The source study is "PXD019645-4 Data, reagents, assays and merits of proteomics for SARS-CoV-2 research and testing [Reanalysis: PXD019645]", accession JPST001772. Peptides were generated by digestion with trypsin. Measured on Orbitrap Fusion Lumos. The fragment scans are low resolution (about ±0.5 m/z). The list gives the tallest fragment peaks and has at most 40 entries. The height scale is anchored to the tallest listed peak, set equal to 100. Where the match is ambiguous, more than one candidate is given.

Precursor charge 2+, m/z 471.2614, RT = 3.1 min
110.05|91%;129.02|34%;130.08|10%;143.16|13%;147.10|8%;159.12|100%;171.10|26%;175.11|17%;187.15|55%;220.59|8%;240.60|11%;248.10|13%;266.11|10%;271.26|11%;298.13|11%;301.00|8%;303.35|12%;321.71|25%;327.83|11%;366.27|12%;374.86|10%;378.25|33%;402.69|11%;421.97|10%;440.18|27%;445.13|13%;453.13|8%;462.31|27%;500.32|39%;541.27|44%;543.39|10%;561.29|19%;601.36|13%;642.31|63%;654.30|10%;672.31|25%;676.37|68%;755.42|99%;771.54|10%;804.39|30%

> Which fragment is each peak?
175.11,y(1) +R
440.18,y(3) +HQ
541.27,y(4) +T
271.26,y(4)^2
642.31,y(5) +T
321.71,y(5)^2
755.42,y(6) +L
378.25,y(6)^2
187.15,b(2) +SV
159.12,a(2)
462.31,prec-H2O^2
110.05,H immonium

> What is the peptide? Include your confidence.
SVLTTHQR, 0.99

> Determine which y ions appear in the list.
y1, y3, y4, y5 and y6.